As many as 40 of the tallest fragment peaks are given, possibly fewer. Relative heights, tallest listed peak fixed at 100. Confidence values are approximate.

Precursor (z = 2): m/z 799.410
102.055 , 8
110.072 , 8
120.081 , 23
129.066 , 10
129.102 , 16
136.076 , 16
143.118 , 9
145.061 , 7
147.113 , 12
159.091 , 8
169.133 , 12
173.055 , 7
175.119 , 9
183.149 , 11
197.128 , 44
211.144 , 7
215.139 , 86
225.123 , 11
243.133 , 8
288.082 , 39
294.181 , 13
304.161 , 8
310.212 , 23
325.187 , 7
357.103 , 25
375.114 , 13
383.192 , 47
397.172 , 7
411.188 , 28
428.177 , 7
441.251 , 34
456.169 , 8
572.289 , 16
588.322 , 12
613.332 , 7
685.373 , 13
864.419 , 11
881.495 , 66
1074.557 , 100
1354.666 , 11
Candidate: (pyro)-QEGLIPLNFVAEER (fairly confident)
Molecular formula: C72H112N18O23; Calculated mass: 1596.8148 Da; Explained intensity: 30%; Source protein: Tyrosine-protein kinase Src64B (Src64B, P00528); Residues: 142-155; Protein's organism: Drosophila melanogaster
Assigned peaks: E immonium = 102.055, F immonium = 120.081, y(1) = 175.119, y(2) = 304.161, int. PLN = 325.187, a(4) = 383.192, b(4) = 411.188, y(7) = 864.419, y(9) = 1074.557

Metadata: Sample: Drosophila melanogaster. The protease used was trypsin. Instrument used: Q Exactive. Fragmentation used: HCD.